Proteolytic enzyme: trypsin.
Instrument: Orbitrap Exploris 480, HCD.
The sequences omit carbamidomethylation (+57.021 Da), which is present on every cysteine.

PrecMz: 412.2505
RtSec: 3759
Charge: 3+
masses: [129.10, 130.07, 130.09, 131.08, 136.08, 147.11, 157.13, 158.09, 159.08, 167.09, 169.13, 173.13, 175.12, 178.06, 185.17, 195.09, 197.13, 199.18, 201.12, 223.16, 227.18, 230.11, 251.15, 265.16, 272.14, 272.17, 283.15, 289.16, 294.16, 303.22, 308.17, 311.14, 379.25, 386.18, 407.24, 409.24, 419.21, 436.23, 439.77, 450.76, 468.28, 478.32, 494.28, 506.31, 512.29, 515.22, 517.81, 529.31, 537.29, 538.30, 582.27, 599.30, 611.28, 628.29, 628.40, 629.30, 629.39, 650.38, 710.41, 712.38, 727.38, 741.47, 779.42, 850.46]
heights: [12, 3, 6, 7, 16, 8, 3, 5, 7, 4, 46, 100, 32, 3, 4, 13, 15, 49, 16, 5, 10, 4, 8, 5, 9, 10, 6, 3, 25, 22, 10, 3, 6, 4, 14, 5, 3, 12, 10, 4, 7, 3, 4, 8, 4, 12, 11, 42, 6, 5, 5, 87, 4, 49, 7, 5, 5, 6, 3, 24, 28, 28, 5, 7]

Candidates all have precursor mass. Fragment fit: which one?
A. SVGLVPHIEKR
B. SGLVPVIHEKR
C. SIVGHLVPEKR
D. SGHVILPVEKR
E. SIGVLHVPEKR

C, sequence SIVGHLVPEKR.

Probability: 99%
Interpreted peaks: 158.09 y1-NH3, 173.13 a2, 175.12 y1, 201.12 b2, 265.16 y4++, 294.16 internal-VGH, 303.22 y2, 308.17 internal-GHL, 407.24 internal-IVGH, 439.77 y7++, 468.28 y8++, 494.28 b5, 512.29 y4-NH3, 517.81 y9++, 529.31 y4, 741.47 y6